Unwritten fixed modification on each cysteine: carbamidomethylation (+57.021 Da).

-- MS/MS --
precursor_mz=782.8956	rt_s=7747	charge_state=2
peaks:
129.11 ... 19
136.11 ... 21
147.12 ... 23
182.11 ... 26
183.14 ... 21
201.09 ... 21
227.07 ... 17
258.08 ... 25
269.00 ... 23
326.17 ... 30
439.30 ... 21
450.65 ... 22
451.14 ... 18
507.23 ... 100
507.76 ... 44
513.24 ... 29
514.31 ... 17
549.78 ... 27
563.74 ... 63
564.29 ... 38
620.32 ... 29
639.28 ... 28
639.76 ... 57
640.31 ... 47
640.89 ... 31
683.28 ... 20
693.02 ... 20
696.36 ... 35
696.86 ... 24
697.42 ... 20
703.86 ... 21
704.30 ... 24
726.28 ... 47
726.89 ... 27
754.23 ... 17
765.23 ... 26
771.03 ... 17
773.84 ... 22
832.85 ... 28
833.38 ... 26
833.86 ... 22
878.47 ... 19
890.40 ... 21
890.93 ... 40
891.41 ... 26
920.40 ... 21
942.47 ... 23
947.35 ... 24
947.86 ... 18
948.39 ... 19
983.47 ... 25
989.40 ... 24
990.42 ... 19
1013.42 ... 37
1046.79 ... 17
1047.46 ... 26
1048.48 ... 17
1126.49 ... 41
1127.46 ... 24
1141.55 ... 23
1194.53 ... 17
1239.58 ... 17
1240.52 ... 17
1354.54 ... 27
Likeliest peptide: LPCSFVTHALLGSY
Posterior probability: 99%
PTMs: only the fixed ones | Monoisotopic mass: 1563.7756 Da | Mass error: +0.7 ppm | Order not shown by the fragments: S4-V6, T7-A9
Ion assignments:
ion	m/z
b9^2	507.23
b10^2	563.74
y13^2	726.28
b10	1126.49
b9	1013.42
y3	326.17
b11^2	620.32
y12	1354.54
y1	182.11
b10+i	1127.46
b6	704.30
b8 or y9-H2O	942.47
y2	269.00
p-H2O^2	773.84
y4	439.30
imm Y	136.11
y11	1194.53
b11	1239.58

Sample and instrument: Taxonomy: Mus musculus. The proteins underwent trypsin digestion. Fragmentation was carried out by HCD, with Orbitrap Fusion Lumos as the instrument. Fragments were measured at unit resolution, so match them within 0.5 m/z.